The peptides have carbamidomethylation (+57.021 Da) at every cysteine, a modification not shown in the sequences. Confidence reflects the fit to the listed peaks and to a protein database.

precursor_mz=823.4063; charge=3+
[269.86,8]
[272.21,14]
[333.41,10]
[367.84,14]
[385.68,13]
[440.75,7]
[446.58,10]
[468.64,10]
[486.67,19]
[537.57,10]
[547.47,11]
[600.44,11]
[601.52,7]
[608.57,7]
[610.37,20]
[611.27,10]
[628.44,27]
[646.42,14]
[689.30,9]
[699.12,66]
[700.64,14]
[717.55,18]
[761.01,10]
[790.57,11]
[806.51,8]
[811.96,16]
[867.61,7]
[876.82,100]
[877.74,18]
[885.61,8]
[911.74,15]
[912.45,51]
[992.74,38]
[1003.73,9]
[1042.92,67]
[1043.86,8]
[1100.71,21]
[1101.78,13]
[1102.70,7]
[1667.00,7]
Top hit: AVTLTCAPTASGTHPAAAAACAELR [90%]
Modifications: only the fixed ones
Matched intensity: 48%
Protein match: Protease inhibitor (sti1, P61153)
Position in protein: 61-85
Taxon: Streptomyces lividans
Observed mass: 2467.197 Da
Stretches of unproven order: A1-T3, P8-S11, G12-H14, A19-R25
Peak labels: 790.57 -> y7, 1003.73 -> y10, 1100.71 -> y11, 876.82 -> y18(2+), 608.57 -> y19(3+), 1042.92 -> y21(2+), 272.21 -> b3, 486.67 -> b5, 646.42 -> b6, 717.55 -> b7, 537.57 -> b11(2+), 610.37 -> y12-H2O(2+), 867.61 -> y18-H2O(2+), 628.44 -> b6-H2O, 1101.78 -> y11 iso1

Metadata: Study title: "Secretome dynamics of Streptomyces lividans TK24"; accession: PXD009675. The material is from Streptomyces lividans TK24. Recorded for this sample: strain: TK24; material: culture supernatant (secretome); medium: minimal medium; time: late-log exponential phase; method: in-solution digestion. Digestion of the proteins employed trypsin. Acquired with CID fragmentation. Fragment tolerance: 0.5 m/z.